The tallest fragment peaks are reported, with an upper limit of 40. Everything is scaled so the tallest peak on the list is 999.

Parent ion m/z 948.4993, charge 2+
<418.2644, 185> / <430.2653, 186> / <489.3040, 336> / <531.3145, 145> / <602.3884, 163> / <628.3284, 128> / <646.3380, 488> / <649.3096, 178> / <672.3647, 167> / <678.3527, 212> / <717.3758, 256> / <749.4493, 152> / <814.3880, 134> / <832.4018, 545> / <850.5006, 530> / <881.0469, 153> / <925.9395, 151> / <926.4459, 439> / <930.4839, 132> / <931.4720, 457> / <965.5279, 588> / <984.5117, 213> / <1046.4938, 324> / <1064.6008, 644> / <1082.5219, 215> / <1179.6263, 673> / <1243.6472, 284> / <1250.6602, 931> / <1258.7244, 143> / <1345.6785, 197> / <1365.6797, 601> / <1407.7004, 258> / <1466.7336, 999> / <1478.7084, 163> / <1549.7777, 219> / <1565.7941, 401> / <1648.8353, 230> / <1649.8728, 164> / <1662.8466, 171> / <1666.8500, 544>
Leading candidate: TKTVTDADVDTFIAALSK (prob. 0.99)
Mods: none | Monoisotopic mass: 1894.9888 Da | Mass error: -2.5 ppm | Intensity explained: 80% | Cleavages seen: 15 of 17 | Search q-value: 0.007 | Neutral mass: 1894.984 Da | Order not fixed by the main ion series: T1-K2, S17-K18
Fragment assignments:
<418.2644, 185> <y4> / <430.2653, 186> <b4> / <489.3040, 336> <y5> / <531.3145, 145> <b5> / <602.3884, 163> <y6> / <628.3284, 128> <b6-H2O> / <646.3380, 488> <b6> / <649.3096, 178> <?> / <672.3647, 167> <?> / <678.3527, 212> <?> / <717.3758, 256> <b7> / <749.4493, 152> <y7> / <814.3880, 134> <b8-H2O> / <832.4018, 545> <b8> / <850.5006, 530> <y8> / <881.0469, 153> <?> / <925.9395, 151> <?> / <926.4459, 439> <?> / <930.4839, 132> <?> / <931.4720, 457> <b9> / <965.5279, 588> <y9> / <984.5117, 213> <?> / <1046.4938, 324> <b10> / <1064.6008, 644> <y10> / <1082.5219, 215> <?> / <1179.6263, 673> <y11> / <1243.6472, 284> <?> / <1250.6602, 931> <y12> / <1258.7244, 143> <?> / <1345.6785, 197> <?> / <1365.6797, 601> <y13> / <1407.7004, 258> <b13> / <1466.7336, 999> <y14> / <1478.7084, 163> <b14> / <1549.7777, 219> <b15> / <1565.7941, 401> <y15> / <1648.8353, 230> <y16-H2O> / <1649.8728, 164> <?> / <1662.8466, 171> <b16> / <1666.8500, 544> <y16>

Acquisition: Digestion: trypsin. Instrument: LTQ Orbitrap Velos; fragmentation: CID.